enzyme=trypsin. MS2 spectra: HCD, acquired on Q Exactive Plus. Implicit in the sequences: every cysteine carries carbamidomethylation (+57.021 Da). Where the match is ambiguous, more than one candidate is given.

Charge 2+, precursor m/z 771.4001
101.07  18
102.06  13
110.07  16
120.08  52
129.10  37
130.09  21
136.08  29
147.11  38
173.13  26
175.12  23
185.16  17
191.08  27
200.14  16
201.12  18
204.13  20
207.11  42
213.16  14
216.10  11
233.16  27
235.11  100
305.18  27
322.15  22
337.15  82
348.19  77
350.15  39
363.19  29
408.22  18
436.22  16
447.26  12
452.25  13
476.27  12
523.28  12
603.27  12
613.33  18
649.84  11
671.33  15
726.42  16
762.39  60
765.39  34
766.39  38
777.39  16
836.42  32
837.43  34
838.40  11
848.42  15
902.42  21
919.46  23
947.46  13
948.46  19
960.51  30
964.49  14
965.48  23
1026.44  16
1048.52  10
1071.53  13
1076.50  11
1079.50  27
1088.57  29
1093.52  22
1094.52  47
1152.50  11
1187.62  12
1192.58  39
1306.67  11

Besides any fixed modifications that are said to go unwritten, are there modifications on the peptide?
None.

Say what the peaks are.
147.11 = y1; 363.19 = y3; 476.27 = y4; 613.33 = y5; 726.42 = y6; 960.51 = y8; 1088.57 = y9; 1187.62 = y10; 129.10 = y1-H2O; 130.09 = y1-NH3; 1071.53 = y9-NH3; 649.84 = y11-NH3^2; 337.15 = b3-H2O; 436.22 = b4-H2O; 1048.52 = b9-H2O; 102.06 = a1; 762.39 = precursor-H2O^2; 348.19 = internal SFL; 101.07 = immonium Q; 110.07 = immonium H; 120.08 = immonium F

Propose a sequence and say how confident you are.
1. EPQVQSFLHISEK	99%
Likely also present: YWLCAATQQCIK, 2+, precursor 771.37. Ions: 350.15 = b2; 777.39 = y6; 919.46 = y8; 1079.50 = y9; 1192.58 = y10